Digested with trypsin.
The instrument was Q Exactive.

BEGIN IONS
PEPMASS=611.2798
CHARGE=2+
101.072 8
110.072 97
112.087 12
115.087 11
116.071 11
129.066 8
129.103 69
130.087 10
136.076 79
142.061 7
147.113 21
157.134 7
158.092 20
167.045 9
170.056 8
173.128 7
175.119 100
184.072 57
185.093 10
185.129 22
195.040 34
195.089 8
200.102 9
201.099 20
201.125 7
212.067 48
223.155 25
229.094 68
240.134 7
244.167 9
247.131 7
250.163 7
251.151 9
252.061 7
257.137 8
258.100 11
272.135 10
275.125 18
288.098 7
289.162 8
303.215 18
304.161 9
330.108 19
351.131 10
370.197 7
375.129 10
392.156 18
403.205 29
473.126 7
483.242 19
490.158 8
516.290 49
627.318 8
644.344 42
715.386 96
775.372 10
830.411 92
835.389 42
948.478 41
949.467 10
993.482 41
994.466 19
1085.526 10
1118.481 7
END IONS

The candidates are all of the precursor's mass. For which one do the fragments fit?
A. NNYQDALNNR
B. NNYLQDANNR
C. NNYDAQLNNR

C, which is NNYDAQLNNR. Compare the matched b and y ions: 8 for A, 7 for B and 10 for C.

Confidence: 0.90
Matched peaks:
  101.072 imm. Q
  112.087 imm. R-NH3
  136.076 imm. Y
  158.092 y1-NH3
  175.119 y1
  200.102 int(AQ)
  201.099 a2
  212.067 b2-NH3
  229.094 b2
  272.135 y2-NH3
  289.162 y2
  375.129 b3-NH3
  392.156 b3
  403.205 y3
  490.158 b4-NH3
  516.290 y4
  627.318 y5-NH3
  644.344 y5
  715.386 y6
  830.411 y7
  993.482 y8